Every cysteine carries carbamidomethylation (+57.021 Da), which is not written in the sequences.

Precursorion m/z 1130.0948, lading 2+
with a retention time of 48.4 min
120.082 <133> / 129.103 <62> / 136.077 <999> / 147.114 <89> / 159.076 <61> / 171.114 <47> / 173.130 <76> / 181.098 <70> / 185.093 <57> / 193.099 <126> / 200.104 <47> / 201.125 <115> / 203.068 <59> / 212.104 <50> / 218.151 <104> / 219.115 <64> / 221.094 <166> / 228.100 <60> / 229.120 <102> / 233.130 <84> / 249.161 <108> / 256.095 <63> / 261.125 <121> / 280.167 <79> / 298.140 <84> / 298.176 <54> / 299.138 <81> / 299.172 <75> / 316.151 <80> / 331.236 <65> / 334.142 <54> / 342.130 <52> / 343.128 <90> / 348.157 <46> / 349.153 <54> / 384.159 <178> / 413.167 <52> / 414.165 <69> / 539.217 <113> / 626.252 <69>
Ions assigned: y1 147.114 | y2 218.151 | y3 331.236 | b2 229.120 | b3 316.151 | y1-H2O 129.103 | b3-H2O 298.140 | a2 201.125 | int(SA) 159.076 | int(AV) 171.114 | int(SP) 185.093 | int(AGA) 200.104 | int(DS) 203.068 | int(AF) 219.115 | int(PY-CO) 233.130 | int(PY) 261.125 | int(ISP-H2O) 280.167 | int(ISP) 298.176 | int(AGAV) 299.172 | int(SPY) 348.157 | int(PYYD) 539.217 | int(PYYDS) 626.252 | imm F 120.082 | imm Y 136.077
Peptide matches:
#1 IDSASAFAGAVISPYYDSLLAK [60%]

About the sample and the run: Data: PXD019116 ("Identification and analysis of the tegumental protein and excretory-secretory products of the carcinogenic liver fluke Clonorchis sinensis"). The study's record names Rattus norvegicus and Clonorchis sinensis. The sample: time: adult stage. Protease used: trypsin. Tandem mass spectra were obtained on LTQ Orbitrap Elite.